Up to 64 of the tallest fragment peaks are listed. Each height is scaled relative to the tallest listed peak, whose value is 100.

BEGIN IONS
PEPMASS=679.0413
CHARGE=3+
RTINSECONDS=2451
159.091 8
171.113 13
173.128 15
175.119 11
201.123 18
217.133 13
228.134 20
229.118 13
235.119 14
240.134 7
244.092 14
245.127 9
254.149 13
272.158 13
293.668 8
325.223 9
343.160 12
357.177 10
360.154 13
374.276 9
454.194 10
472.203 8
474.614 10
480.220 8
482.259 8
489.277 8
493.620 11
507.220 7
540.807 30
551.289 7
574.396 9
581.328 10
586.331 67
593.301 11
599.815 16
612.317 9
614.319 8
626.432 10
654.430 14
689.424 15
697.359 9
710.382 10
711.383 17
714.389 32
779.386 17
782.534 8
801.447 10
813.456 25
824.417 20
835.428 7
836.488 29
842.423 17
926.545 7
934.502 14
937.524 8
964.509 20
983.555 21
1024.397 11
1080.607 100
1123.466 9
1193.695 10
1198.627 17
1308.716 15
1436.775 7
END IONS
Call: LGTVEVQDLPFFDTVKVK
Confidence in the match: 0.50
Lower-ranked matches: IGTVEVQDLPFFDTVKVK, 0.50
Ions assigned, taking the likeliest candidate:
m/z 374.28: y3
m/z 574.40: y5
m/z 689.42: y6
m/z 836.49: y7
m/z 983.56: y8
m/z 1080.61: y9
m/z 540.81: y9^2+
m/z 1193.70: y10
m/z 1308.72: y11
m/z 1436.78: y12
m/z 171.11: b2
m/z 272.16: b3
m/z 842.42: b8
m/z 254.15: b3-H2O
m/z 482.26: b5-H2O
m/z 581.33: b6-H2O
m/z 824.42: b8-H2O
m/z 343.16: internal VQD
m/z 357.18: internal EVQ
m/z 472.20: internal EVQD
m/z 507.22: internal PFFD

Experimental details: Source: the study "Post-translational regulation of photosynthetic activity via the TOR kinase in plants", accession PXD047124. The sample was sourced from Nicotiana benthamiana. The study asks how TOR kinase regulates the chloroplast ppGpp synthase RSH3. Proteomic runs in Nicotiana benthamiana leaves test proximity labelling of proteins by TurboID-LST8 against a TurboID-YFP control (with or without co-expressed RSH3-GFP, 30 min or 2 h biotin). They also map phosphosites on immunoprecipitated RSH3 N-terminal region-GFP after TOR inhibition with AZD-8055 or a mock control. Sample details: material: leaf; treatment: vehicle (DMSO). Enzyme used for proteolysis: trypsin. Fragment spectra were generated by HCD and measured on Q Exactive.